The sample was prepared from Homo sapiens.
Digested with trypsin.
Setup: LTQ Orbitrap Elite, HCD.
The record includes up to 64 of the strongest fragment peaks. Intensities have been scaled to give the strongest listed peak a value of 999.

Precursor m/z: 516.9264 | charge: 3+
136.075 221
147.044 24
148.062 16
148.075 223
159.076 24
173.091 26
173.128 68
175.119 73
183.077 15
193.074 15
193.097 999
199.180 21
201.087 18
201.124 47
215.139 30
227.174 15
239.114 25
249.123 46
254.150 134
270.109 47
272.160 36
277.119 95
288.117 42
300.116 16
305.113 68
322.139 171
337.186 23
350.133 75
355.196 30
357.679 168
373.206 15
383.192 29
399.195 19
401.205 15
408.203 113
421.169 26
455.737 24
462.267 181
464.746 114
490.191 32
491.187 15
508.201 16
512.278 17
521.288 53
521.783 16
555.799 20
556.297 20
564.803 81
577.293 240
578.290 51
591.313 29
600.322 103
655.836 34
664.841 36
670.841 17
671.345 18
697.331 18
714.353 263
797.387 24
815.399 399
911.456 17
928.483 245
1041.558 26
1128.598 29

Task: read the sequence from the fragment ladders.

The precursor, m/z 516.9264 with charge state 3+, has neutral mass 1547.757 Da.

y ladder, read from the C-terminal end, beginning with water plus a proton (19.018):
y1 175.119: +156.101 = R
y ion 462.267: +287.148 = tentatively M + R, order unknown
y ion 577.293: +115.026 = D
y ion 714.353: +137.060 = H
y ion 815.399: +101.046 = T
y ion 928.483: +113.084 = L/I
y ion 1041.558: +113.075 = L/I
y ion 1128.598: +87.040 = S
From the last y ion to the intact peptide (MH+): 420.17 = a gap, left open

b ions: N-terminus first, starting mass one proton (1.007):
b2 350.133: +349.126 = tentatively W + Y, order unknown
b3 421.169: +71.036 = A
b4 508.201: +87.032 = S

Sequence with mass gaps: {349.126}ASLLTHD{287.148}R. Each L may be isoleucine.

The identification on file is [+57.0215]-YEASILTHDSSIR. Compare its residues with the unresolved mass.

349.126: [+57.0215]-YE, 349.127 by calculation
287.148: SSI, 287.148 by calculation
The whole peptide comes to 1547.758 Da, against 1547.757 measured.

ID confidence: strong, 85%
Annotation: 175.119 (y1), 462.267 (y4), 577.293 (y5), 714.353 (y6), 357.679 (y6^2), 815.399 (y7), 408.203 (y7^2), 928.483 (y8), 464.746 (y8^2), 1041.558 (y9), 521.288 (y9^2), 1128.598 (y10), 564.803 (y10^2), 600.322 (y11^2), 664.841 (y12^2), 350.133 (b2), 421.169 (b3), 508.201 (b4), 697.331 (y6-NH3), 797.387 (y7-H2O), 399.195 (y7-H2O^2), 911.456 (y8-NH3), 455.737 (y8-H2O^2), 512.278 (y9-H2O^2), 555.799 (y10-H2O^2), 591.313 (y11-H2O^2), 655.836 (y12-H2O^2), 490.191 (b4-H2O), 193.097 (a1), 322.139 (a2), 159.076 (int AS), 173.091 (int EA-CO), 173.128 (int SI-CO), 183.077 (int EA-H2O), 199.180 (int IL-CO), 201.087 (int EA), 201.124 (int SI), 215.139 (int LT), 227.174 (int IL), 239.114 (int TH), 254.150 (int ASI-H2O), 270.109 (int EAS-H2O), 272.160 (int ASI), 288.117 (int EAS), 401.205 (int EASI), 136.075 (imm(Y)), 556.297 (y10-H2O^2 13C)